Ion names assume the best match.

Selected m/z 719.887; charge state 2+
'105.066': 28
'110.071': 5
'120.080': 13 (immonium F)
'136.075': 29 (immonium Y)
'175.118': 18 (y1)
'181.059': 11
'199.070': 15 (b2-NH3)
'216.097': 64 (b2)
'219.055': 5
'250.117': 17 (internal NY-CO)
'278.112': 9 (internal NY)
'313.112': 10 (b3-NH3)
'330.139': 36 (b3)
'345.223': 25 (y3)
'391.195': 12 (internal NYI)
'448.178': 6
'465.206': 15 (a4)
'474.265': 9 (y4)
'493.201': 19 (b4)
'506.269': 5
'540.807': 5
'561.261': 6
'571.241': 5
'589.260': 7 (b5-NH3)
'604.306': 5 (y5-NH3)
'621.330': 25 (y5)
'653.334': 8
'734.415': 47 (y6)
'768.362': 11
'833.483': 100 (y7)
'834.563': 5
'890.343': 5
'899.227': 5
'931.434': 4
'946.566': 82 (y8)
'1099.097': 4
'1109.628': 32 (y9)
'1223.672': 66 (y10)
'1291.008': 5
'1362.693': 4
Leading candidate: SQNYIVLFEGIR (very high)
Modified residues: none | Elemental formula: C66H103N17O19 | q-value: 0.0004 | From protein: Metalloendopeptidase (LOC116297953, A0A6P8IBG5) | Location: 672-683 | Residues whose order the peaks leave open: S1-Q2, G10-I11

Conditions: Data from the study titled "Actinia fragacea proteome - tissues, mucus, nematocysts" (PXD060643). Species sampled: Actinia fragacea. Experimental condition: extract: SDT buffer protein extract, trypsin digest. enzyme=trypsin. Recorded on Q Exactive HF.